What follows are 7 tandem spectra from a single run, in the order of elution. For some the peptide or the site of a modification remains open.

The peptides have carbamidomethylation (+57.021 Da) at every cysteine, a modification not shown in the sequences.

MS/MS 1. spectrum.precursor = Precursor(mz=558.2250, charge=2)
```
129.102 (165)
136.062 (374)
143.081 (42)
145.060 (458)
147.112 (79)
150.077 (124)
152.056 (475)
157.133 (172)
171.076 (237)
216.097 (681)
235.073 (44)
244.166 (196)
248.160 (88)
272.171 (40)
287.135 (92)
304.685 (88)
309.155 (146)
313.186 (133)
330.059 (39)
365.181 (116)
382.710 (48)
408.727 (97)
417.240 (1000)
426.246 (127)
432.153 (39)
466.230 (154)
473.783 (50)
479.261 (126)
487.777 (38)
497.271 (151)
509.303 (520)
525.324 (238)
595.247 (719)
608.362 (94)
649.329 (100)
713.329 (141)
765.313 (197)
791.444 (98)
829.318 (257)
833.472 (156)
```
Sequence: SGAASM[+15.9949]PSS[+79.9663]PK 0.95
Backbone bonds with an ion: 6 of 10; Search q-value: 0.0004; Species: Homo sapiens; Neutral mass: 1114.435 Da
Identified fragments:
- 129.102: y1-H2O
- 145.060: b2
- 147.112: y1
- 216.097: b3
- 244.166: y2
- 287.135: b4
- 313.186: y3-H3PO4
- 497.271: y5-H3PO4
- 595.247: y5
- 765.313: y7-CH4SO
- 829.318: y7

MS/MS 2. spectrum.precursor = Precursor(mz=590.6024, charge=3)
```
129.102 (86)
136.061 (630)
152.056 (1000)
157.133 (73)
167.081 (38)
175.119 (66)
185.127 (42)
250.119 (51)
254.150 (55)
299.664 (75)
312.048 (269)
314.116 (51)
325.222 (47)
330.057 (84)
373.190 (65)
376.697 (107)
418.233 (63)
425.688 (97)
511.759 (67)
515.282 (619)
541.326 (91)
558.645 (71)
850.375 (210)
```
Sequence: LAS[+79.9663]PM[+15.9949]KPVPGT[+79.9663]PPSSK 0.90
Backbone bonds with an ion: 4 of 15; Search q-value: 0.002; Species: Homo sapiens; Neutral mass: 1768.785 Da
Identified fragments:
- 129.102: y1-H2O
- 157.133: a2
- 185.127: b2
- 254.150: b3-H3PO4
- 299.664: y6-H3PO4++
- 325.222: KPV internal
- 373.190: PM[+15.9949]K internal
- 376.697: y8-H3PO4++
- 418.233: y4
- 425.688: y8++
- 515.282: y5
- 850.375: y8

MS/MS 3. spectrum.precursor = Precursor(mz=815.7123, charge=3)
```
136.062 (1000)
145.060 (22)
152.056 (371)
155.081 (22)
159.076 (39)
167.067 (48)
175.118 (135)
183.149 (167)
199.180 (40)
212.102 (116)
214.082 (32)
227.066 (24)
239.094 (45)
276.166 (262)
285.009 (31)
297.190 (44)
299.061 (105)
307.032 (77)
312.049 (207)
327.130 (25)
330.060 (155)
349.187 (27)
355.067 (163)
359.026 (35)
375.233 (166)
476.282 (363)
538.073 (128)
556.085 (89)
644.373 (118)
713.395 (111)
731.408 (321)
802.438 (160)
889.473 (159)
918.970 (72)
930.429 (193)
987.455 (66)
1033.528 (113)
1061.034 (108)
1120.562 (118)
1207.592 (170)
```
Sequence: ASASGSGAQVGGPISSGSSASS[+79.9663]VTVTR 0.80; or ASASGSGAQVGGPISSGSSAS[+79.9663]SVTVTR 0.15
Species: Homo sapiens; Neutral mass: 2444.115 Da
Identified fragments, taking the likeliest candidate:
- 145.060: SG internal
- 155.081: GP internal
- 159.076: b2
- 175.118: y1
- 212.102: b3-H2O
- 276.166: y2
- 375.233: y3
- 476.282: y4
- 644.373: y6-H3PO4
- 731.408: y7-H3PO4
- 802.438: y8-H3PO4
- 889.473: y9-H3PO4
- 930.429: b12
- 987.455: y9
- 1033.528: y11-H3PO4
- 1120.562: y12-H3PO4
- 1207.592: y13-H3PO4

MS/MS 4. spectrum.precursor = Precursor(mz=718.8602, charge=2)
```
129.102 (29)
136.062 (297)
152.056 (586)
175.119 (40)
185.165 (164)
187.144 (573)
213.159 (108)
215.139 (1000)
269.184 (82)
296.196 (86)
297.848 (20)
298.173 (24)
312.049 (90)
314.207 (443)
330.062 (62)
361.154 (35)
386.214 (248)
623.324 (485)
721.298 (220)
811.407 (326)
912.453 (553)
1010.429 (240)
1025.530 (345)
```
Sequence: TLVITSTPAS[+79.9663]PNR 0.99
Backbone bonds with an ion: 6 of 12; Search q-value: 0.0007; Species: Homo sapiens; Neutral mass: 1435.706 Da
Identified fragments:
- 175.119: y1
- 185.165: LV-CO internal
- 187.144: a2
- 213.159: LV internal
- 215.139: b2
- 296.196: b3-H2O
- 314.207: b3
- 361.154: y6++
- 386.214: y3
- 623.324: y6-H3PO4
- 721.298: y6
- 811.407: y8-H3PO4
- 912.453: y9-H3PO4
- 1010.429: y9
- 1025.530: y10-H3PO4

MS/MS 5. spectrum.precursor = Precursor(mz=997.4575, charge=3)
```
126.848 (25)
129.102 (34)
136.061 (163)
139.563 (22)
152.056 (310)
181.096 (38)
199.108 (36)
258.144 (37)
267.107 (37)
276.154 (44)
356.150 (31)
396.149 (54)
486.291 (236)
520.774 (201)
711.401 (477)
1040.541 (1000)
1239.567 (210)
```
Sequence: KEEPEPETEAVSSS[+79.9663]QEIPTMPQPIEK 0.25; or KEEPEPETEAVSS[+79.9663]SQEIPTMPQPIEK 0.20; or KEEPEPETEAVS[+79.9663]SSQEIPTMPQPIEK 0.10; or another sequence or form 0.45
Neutral mass: 2989.351 Da
Identified fragments, taking the likeliest candidate:
- 129.102: y1-H2O
- 181.096: PT-H2O internal
- 199.108: PT internal
- 258.144: b2
- 276.154: y2
- 486.291: y4
- 520.774: y9++
- 711.401: y6
- 1040.541: y9
- 1239.567: b11

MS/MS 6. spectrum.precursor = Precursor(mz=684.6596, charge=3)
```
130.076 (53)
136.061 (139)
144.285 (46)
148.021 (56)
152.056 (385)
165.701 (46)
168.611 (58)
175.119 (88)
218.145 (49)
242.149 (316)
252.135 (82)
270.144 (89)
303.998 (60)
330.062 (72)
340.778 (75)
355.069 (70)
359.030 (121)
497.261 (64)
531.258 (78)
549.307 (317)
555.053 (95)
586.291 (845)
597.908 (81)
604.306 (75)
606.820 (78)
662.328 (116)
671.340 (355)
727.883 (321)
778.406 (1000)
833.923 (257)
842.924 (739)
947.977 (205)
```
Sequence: S[+79.9663]SLETLEDIEENAPLRR 0.55; or SS[+79.9663]LETLEDIEENAPLRR 0.35
Species: Homo sapiens; Neutral mass: 2050.957 Da
Identified fragments, taking the likeliest candidate:
- 175.119: y1
- 270.144: b3-H3PO4
- 549.307: y9++
- 606.820: y10++
- 671.340: y11++
- 727.883: y12++
- 778.406: y13++
- 833.923: y14-H2O++
- 842.924: y14++

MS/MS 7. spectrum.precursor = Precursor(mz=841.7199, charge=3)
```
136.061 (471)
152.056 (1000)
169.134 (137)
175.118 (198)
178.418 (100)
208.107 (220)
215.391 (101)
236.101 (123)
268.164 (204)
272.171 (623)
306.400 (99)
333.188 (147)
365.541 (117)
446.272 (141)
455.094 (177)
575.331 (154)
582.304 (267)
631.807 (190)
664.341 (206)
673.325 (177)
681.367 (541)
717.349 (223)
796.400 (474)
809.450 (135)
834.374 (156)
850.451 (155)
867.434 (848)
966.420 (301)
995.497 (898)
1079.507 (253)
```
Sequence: ATLVESSTSGFT[+79.9663]PGGGGSSVSMIASR 0.50; or ATLVESSTSGFTPGGGGS[+79.9663]SVSMIASR 0.10; or AT[+79.9663]LVESSTSGFTPGGGGSSVSMIASR 0.10; or ATLVES[+79.9663]STSGFTPGGGGSSVSMIASR 0.05; or another sequence or form 0.25
Neutral mass: 2522.138 Da
Identified fragments, taking the likeliest candidate:
- 175.118: y1
- 268.164: b3-H2O
- 333.188: y3
- 446.272: y4
- 631.807: y14++
- 664.341: y6
- 673.325: y15-H3PO4++
- 850.451: y8

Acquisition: This one is from Homo sapiens. Proteomic and phosphoproteomic profiling of a panel of AML, esophageal and hepatocellular carcinoma cell lines, each grown in three independent cultures, to train a machine learning model that ranks anti-cancer drugs by efficacy. Runs are basal profiles without drug treatment. Experimental condition: material: cancer cell line. Protease: trypsin. Spectra were acquired on Q Exactive Plus.